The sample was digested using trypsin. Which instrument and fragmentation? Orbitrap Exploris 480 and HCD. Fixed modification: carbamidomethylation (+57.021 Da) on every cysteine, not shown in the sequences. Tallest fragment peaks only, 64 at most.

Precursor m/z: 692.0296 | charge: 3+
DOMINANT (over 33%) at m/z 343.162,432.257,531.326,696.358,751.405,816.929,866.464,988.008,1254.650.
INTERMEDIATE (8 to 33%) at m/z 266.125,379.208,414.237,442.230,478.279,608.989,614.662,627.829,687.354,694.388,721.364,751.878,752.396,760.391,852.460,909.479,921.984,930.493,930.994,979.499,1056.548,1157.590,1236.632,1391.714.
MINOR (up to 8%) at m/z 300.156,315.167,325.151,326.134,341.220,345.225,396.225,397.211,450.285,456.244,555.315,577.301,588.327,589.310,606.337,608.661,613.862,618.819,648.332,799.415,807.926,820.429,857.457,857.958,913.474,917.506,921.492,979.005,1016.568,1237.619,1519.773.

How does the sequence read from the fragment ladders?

The neutral mass calculated from the precursor m/z 692.0296 and charge 3+ is 2073.067 Da.

y ions, from the C-terminus, starting at water plus a proton (19.018):
y(n) 345.225: +326.207 = an unresolved gap
y(n) 432.257: +87.032 = S
y(n) 531.326: +99.069 = V
y(n) 694.388: +163.062 = Y
y(n) 751.405: +57.017 = G
y(n) 852.460: +101.055 = T
y(n) 909.479: +57.019 = G
y(n) 1056.548: +147.069 = F
y(n) 1157.590: +101.042 = T
y(n) 1254.650: +97.060 = P
y(n) 1391.714: +137.064 = H
y(n) 1519.773: +128.059 = Q
Remainder from the last y ion to MH+: 554.30 = an unresolved gap

Beginning at a proton (1.007), read the b ions from the N-terminus:
b(n) 343.162: +342.155 = an unresolved gap
b(n) 442.230: +99.068 = V
b(n) 555.315: +113.085 = L/I
b(n) 820.429: +265.114 = a gap (could be H + Q, in either order)

Reading, N- to C-terminus: <gap 342.155>VLQHPTFGTGYVS<gap 326.207> (unresolved stretches are given as masses). Leu and Ile weigh the same, so both are written L.

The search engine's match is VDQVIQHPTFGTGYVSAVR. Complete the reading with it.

342.155: VDQ, 342.154 by calculation
326.207: AVR, 326.207 by calculation
The peptide's calculated mass is 2073.064 Da.

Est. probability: 99%
Marked peaks:
1254.650 → y12
343.162 → b3
816.929 → y15 2+
751.405 → y7
432.257 → y4
866.464 → y16 2+
988.008 → y18 2+
531.326 → y5
696.358 → y13 2+
379.208 → internal IQH
921.984 → y17-NH3 2+
909.479 → y9
930.994 → y17 2+ 13C
687.354 → y13-H2O 2+
751.878 → y14-NH3 2+
442.230 → b4
627.829 → y12 2+
930.493 → y17 2+
694.388 → y6
1056.548 → y10
1391.714 → y13
852.460 → y8
1157.590 → y11
760.391 → y14 2+
478.279 → internal VIQH
979.499 → y18-NH3 2+
266.125 → internal QH
1236.632 → y12-H2O
414.237 → a4
341.220 → internal QVI
921.492 → y17-H2O 2+
807.926 → y15-H2O 2+
857.958 → y16-NH3 2+
820.429 → b7
456.244 → internal DQVI
857.457 → y16-H2O 2+
345.225 → y3
1237.619 → y12-NH3
315.167 → a3
979.005 → y18-H2O 2+
555.315 → b5
618.819 → y12-H2O 2+
325.151 → b3-H2O
326.134 → b3-NH3
1519.773 → y14